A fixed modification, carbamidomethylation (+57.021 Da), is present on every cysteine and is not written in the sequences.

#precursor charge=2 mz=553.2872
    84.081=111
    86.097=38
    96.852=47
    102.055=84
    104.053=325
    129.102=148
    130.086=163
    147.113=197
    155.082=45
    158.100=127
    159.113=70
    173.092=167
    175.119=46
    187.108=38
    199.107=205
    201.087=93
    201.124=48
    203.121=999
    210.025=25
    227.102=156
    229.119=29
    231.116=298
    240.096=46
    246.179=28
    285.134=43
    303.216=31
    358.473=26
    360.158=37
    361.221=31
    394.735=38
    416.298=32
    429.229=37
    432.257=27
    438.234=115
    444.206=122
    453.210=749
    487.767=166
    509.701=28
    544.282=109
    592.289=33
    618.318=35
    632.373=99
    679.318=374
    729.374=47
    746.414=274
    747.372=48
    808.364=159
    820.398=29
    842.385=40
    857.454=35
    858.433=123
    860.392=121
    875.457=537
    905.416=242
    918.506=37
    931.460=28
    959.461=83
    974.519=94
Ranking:
  MVENSELRK | 99%
Molecular formula: C45H80N14O16S; Calculated monoisotopic mass: 1104.5597 Da; Precursor mass error: +0.1 ppm; Intensity explained: 58%; Backbone bonds with an ion: 7 of 8; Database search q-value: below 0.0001; From protein: Ferric uptake regulation protein (fur, Q03456); Position in protein: 1-9; Neutral mass: 1104.560 Da; Order not shown by the fragments: S5-E6
Ion assignments:
84.081 immonium K-NH3
86.097 immonium L/I
102.055 immonium E
104.053 immonium M
129.102 y1-H2O
130.086 y1-NH3
147.113 y1
201.124 internal VE-CO
203.121 a2
229.119 internal VE
231.116 b2
303.216 y2
360.158 b3
416.298 y3
429.229 y7-H2O^2
438.234 y7^2
444.206 internal NSEL
487.767 y8^2
544.282 precursor-H2O^2
632.373 y5
746.414 y6
857.454 y7-H2O
858.433 y7-NH3
875.457 y7
931.460 a8
959.461 b8
974.519 y8

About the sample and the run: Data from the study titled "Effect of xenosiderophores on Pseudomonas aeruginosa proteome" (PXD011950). Sample from Pseudomonas aeruginosa PAO1. Conditions of this sample: strain: PAO1; material: cell lysate; medium: iron-starvation medium. Cleaved with trypsin. MS/MS acquired on Q Exactive.